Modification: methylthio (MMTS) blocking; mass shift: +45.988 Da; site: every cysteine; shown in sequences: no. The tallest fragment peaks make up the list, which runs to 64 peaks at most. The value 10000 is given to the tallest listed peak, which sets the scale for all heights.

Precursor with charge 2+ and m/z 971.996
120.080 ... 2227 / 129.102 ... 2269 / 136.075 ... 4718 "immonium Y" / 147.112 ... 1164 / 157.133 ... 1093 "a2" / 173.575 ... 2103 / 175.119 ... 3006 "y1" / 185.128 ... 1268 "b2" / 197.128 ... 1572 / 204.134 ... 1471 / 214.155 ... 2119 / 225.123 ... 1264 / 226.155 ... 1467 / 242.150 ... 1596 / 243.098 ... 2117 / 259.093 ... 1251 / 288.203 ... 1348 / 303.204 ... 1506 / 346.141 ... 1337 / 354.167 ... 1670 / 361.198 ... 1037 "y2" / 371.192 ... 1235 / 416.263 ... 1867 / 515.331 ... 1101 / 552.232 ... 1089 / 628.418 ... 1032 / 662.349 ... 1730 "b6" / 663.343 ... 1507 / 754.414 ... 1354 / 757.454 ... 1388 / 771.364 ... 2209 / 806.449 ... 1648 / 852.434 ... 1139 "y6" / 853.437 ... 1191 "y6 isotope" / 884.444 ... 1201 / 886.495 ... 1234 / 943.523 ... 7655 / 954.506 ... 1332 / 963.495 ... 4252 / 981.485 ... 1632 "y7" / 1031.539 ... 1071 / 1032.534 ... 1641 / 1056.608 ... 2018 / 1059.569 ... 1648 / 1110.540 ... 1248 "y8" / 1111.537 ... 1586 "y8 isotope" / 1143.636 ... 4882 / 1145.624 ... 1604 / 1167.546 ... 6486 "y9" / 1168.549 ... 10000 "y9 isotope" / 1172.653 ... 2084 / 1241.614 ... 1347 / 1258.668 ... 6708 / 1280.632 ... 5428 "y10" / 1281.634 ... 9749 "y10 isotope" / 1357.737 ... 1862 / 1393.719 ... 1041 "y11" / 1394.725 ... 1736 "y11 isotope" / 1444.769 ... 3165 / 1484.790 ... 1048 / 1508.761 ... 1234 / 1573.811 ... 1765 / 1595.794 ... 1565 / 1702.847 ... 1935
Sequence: ALYSNILGEENTYLWR with an M+1 precursor
Assignment confidence: 90%
Mods: none; Formula: C89H132N22O27; Calculated mass: 1940.9632 Da; Matched intensity: 37%; Neutral mass: 1941.977 Da (M+1 peak); Residues the ladder does not order: A1-L2, Y3-N5, N11-L14

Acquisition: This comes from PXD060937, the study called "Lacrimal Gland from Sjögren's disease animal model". Sample organism: Mus musculus. Sample conditions: material: lacrimal gland; strain: BALB/c; health: healthy control; time: 38 weeks of age; extract: urea lysate, S-Trap tryptic digest. Protease used: trypsin. The peptide ions were fragmented by HCD; the mass spectrometer was Orbitrap Fusion ETD.